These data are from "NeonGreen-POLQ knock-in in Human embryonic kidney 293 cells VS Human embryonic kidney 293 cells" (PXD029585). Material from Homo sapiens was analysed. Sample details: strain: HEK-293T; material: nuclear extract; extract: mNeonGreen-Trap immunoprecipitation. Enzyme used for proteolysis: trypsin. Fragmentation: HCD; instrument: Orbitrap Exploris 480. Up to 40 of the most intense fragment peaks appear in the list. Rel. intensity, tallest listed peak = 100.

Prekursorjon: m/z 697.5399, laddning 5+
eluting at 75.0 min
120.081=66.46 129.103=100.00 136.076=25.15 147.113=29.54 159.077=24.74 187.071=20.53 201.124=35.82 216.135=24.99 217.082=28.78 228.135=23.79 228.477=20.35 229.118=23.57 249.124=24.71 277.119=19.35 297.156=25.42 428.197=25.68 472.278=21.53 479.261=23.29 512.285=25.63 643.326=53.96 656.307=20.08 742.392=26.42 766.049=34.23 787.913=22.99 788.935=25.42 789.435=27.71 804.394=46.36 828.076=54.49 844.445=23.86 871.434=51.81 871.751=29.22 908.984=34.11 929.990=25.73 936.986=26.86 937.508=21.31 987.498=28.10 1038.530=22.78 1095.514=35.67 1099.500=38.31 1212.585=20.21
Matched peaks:
| m/z | ion |
|---|---|
| 147.113 | y1+ +K |
| 479.261 | y4+ +FGQ |
| 1099.500 | y9+ |
| 1212.585 | y10+ +L |
| 1038.530 | y18++ |
| 766.049 | y20+++ +GY |
| 804.394 | y21+++ +D |
| 828.076 | y22+++ +A |
| 216.135 | b2+ +SK |
| 512.285 | b6+ |
| 643.326 | b7+ +M |
| 742.392 | b8+ +V |
| 871.434 | b9+ +E |
| 871.751 | b25+++ |
| 129.103 | y1-H2O+ |
| 159.077 | internal AD-CO |
| 187.071 | internal AD |
| 201.124 | internal VE-CO |
| 228.135 | internal LN |
| 229.118 | internal VE |
| 297.156 | internal PGAA |
| 428.197 | internal PGAAM |
| 120.081 | imm. F |
| 136.076 | imm. Y |
Putative IDs:
1. SKPGAAMVEMADGYAVDRAITHLNNNFMFGQK, probability 90%
Error: +2.8 ppm | Matched intensity: 68% | Cleavages seen: 14 of 31 | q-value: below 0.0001 | Protein's organism: Homo sapiens | Observed mass: 3482.663 Da